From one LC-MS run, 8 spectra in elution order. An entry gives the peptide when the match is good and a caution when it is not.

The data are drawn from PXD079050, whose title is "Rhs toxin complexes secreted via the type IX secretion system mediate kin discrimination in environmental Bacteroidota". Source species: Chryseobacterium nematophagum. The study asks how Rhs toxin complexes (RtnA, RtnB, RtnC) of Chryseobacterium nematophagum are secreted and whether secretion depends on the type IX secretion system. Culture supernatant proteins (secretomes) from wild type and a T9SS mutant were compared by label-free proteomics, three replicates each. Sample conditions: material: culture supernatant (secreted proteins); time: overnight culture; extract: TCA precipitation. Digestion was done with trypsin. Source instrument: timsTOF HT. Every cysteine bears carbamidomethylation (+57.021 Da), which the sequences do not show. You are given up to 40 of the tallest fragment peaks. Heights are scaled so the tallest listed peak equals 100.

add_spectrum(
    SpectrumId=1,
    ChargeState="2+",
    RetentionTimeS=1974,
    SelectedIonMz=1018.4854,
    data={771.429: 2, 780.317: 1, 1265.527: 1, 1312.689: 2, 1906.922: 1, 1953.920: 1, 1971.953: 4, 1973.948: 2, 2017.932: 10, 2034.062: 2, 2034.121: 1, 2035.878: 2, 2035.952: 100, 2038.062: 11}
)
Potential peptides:
1) EAELSKLNEEINQM[+15.9949]Q[+0.9840]DK	20%
2) EAELSKLNEEINQ[+0.9840]M[+15.9949]QDK	20%
3) EAELSKLNEEIN[+0.9840]QM[+15.9949]QDK	15%
These differ only in where the modification sits.
Interpreted peaks (best match): 771.429: b7, 780.317: y6, 1265.527: y10, 1906.922: y16, 2035.952: precursor

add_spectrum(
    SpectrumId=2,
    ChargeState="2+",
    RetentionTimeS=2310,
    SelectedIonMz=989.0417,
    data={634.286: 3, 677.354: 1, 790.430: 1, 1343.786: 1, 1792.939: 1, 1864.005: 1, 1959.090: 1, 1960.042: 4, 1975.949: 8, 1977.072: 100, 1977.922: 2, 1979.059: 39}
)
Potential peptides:
1) ALGYNN[+0.9840]NKIVVLSGTEGVK	40%
2) ALGYN[+0.9840]NNKIVVLSGTEGVK	15%
These differ only in where the modification sits.
Interpreted peaks (best match): 634.286: b6, 677.354: y7, 790.430: y8, 1343.786: y13, 1792.939: y17, 1977.072: precursor

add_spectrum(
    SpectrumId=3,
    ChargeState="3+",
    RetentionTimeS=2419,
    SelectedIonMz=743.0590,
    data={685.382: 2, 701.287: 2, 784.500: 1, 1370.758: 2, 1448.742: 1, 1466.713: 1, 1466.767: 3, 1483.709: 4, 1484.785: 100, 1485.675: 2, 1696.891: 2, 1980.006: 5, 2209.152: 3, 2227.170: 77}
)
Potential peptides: not identified

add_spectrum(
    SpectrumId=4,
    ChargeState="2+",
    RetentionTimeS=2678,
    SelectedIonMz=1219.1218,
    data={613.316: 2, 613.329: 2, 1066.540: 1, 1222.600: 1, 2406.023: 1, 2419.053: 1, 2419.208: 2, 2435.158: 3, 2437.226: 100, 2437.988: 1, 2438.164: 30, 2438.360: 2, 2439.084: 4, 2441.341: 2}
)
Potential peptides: unassigned

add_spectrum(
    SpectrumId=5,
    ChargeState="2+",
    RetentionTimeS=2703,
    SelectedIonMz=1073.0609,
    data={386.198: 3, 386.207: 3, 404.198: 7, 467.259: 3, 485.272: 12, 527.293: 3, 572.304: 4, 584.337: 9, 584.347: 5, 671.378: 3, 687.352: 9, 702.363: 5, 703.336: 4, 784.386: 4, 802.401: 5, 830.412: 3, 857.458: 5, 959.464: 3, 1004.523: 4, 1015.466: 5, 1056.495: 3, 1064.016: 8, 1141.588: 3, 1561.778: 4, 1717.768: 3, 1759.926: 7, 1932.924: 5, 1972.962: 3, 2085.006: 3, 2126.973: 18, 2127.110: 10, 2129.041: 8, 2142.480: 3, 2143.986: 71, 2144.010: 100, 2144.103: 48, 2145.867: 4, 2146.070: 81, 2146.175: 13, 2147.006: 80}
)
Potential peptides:
1) SNAIVVSN[+0.9840]GVQAFGIGGGQVNR	50%
2) SNAIVVSNGVQ[+0.9840]AFGIGGGQVNR	35%
These differ only in where the modification sits.
Interpreted peaks (best match): 386.207: b4, 467.259: b5-H2O, 485.272: b5, 584.337: b6, 671.378: b7, 687.352: y7, 857.458: y9, 1004.523: y10, 1141.588: b12, 1561.778: y16, 1759.926: y18

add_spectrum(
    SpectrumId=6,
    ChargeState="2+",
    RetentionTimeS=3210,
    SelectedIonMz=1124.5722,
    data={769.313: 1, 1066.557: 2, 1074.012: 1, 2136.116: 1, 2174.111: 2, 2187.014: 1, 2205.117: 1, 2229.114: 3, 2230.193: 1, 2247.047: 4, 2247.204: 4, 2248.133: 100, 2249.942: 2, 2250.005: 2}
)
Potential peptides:
1) TN[+0.9840]FNSFGVSVKPGLDYFLNK	30%
2) TNFN[+0.9840]SFGVSVKPGLDYFLNK	25%
These differ only in where the modification sits.
Interpreted peaks (best match): 769.313: b7, 1066.557: y9, 2248.133: precursor

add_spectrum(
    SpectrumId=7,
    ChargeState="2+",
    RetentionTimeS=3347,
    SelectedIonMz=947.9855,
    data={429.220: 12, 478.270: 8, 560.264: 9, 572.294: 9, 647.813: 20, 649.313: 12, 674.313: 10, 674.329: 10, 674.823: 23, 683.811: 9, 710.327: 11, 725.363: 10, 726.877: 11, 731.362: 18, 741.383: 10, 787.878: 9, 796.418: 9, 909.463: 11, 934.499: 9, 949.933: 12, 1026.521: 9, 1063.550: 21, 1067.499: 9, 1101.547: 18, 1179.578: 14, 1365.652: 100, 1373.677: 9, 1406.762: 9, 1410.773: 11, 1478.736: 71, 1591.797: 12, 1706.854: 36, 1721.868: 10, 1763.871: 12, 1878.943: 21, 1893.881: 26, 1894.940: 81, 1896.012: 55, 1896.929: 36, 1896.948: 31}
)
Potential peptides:
1) TYAAM[+15.9949]RPSATLN[+0.9840]AIIDGI	85%
Interpreted peaks: 647.813: b12^2+, 674.329: b13-H2O^2+, 674.823: b13-NH3^2+, 710.327: b6, 731.362: b14-NH3^2+, 796.418: b15^2+, 1179.578: b11, 1365.652: b13, 1478.736: b14, 1591.797: b15, 1706.854: b16, 1763.871: b17

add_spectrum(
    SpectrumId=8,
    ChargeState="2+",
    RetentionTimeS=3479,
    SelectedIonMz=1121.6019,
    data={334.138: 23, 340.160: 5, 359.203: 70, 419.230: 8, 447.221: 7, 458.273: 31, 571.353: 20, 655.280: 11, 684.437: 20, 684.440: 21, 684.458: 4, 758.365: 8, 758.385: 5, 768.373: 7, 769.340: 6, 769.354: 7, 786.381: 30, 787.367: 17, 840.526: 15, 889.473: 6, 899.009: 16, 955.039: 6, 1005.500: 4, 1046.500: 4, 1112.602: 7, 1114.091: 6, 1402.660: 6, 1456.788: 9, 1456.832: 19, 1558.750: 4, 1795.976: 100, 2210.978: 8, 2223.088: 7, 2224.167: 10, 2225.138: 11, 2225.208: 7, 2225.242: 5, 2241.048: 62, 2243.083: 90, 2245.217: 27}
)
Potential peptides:
1) AFDLPNGAPYNLQ[+0.9840]GVIIVPSR	65%
2) AFDLPNGAPYN[+0.9840]LQGVIIVPSR	25%
These differ only in where the modification sits.
Interpreted peaks (best match): 334.138: b3, 340.160: internal PNGA, 359.203: y3, 419.230: a4, 447.221: b4, 458.273: y4, 571.353: y5, 684.440: y6, 758.385: a8, 768.373: b8-H2O, 769.354: b8-NH3, 786.381: b8, 840.526: y8, 889.473: y17-H2O^2+, 955.039: y18^2+, 1046.500: b10, 1112.602: precursor-H2O^2+, 1402.660: b13, 1456.832: y13, 1558.750: b15, 1795.976: y17